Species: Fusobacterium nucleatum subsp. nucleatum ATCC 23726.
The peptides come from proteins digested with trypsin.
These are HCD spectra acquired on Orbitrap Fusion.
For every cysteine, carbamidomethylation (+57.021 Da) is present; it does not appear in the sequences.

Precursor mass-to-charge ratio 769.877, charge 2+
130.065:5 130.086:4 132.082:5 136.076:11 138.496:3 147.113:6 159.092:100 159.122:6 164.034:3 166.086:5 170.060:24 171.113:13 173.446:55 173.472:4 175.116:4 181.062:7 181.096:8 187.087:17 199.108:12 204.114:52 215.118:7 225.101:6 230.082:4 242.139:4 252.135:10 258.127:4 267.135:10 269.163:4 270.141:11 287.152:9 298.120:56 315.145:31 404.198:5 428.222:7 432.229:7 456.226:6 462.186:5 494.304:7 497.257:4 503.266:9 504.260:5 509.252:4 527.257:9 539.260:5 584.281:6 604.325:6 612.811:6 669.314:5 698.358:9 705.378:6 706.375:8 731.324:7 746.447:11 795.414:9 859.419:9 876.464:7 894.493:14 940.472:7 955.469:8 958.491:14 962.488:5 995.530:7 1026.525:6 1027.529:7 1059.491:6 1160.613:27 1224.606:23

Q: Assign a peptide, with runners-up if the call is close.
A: {"WQPTAWAGM[Oxidation]KVTF": 0.99}

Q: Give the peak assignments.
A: imm W at 159.092; y1 at 166.086; y2 at 267.135; a2 at 287.152; b2-NH3 at 298.120; b2 at 315.145; int(AGM[Oxidation]K) at 404.198; int(GM[Oxidation]KV) at 432.229; int(PTAW) at 456.226; y4 at 494.304; b5 at 584.281; y11++ at 612.811; y6 at 698.358; y8 at 955.469; y9 at 1026.525; y9 iso1 at 1027.529; y11-CH4SO at 1160.613; y11 at 1224.606

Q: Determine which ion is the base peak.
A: Peak m/z 159.092 -> imm W: the immonium ion of tryptophan.

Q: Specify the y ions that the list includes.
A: y1, y2, y4, y6, y8, y9 and y11.

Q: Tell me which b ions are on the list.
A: b2 and b5.

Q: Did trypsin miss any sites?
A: It contains 1, located after K10.